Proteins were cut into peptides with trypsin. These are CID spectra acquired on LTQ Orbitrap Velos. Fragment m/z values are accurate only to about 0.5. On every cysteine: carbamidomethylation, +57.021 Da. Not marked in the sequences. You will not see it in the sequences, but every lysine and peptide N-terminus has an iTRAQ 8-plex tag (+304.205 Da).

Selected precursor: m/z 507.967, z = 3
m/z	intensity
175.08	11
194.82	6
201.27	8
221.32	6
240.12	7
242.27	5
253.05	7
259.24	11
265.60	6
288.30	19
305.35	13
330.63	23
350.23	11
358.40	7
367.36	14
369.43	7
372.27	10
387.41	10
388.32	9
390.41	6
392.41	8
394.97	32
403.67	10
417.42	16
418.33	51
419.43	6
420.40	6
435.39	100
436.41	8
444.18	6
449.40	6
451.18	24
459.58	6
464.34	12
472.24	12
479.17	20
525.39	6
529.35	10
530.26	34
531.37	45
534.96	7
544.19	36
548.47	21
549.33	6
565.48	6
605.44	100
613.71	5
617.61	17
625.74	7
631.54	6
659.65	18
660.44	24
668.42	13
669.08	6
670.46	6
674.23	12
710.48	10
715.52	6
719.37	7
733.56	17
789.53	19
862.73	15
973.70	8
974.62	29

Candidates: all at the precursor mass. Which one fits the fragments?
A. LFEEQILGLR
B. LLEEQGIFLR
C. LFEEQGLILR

Answer B: LLEEQGIFLR. b and y ions with a match: 6 for A, 13 for B and 7 for C.

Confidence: 99%
Assignments: 175.08 [y1]; 288.30 [y2]; 435.39 [y3]; 548.47 [y4]; 605.44 [y5]; 733.56 [y6]; 367.36 [y6²⁺]; 418.33 [b1]; 531.37 [b2]; 660.44 [b3]; 789.53 [b4]; 459.58 [b5²⁺]; 974.62 [b6]; 544.19 [b7²⁺]; 417.42 [y3-H2O]; 390.41 [a1]; 419.43 [b1 iso1]; 436.41 [y3 iso1]; 549.33 [y4 iso1]